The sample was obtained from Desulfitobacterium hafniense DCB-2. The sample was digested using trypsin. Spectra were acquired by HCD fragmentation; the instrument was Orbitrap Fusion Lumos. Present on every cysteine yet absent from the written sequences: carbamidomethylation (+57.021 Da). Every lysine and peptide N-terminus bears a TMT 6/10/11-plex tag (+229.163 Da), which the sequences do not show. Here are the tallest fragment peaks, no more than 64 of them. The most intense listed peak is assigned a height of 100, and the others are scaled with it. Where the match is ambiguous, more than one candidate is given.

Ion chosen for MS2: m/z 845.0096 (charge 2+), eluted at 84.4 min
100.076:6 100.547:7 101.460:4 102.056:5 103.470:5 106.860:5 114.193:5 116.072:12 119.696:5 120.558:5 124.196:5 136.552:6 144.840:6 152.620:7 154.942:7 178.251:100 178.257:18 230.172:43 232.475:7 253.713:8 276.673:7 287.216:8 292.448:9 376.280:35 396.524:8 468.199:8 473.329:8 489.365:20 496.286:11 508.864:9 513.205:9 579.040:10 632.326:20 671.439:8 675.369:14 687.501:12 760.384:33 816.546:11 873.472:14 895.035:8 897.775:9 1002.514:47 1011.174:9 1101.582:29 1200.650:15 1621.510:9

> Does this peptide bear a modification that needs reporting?
No modification to report.

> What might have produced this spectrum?
SSNNAGIEVVIK - high

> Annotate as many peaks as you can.
102.06 imm E; 230.17 cleaved tag; 376.28 y(1); 489.37 y(2); 632.33 b(4); 687.50 y(4); 760.38 b(6); 816.55 y(5); 873.47 b(7); 1002.51 b(8); 1101.58 b(9); 1200.65 b(10)

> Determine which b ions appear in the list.
b4, b6, b7, b8, b9 and b10.

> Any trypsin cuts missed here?
None were missed.

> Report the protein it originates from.
Uncharacterized protein (Dhaf_3807, B8FRR3), residues 154 to 165.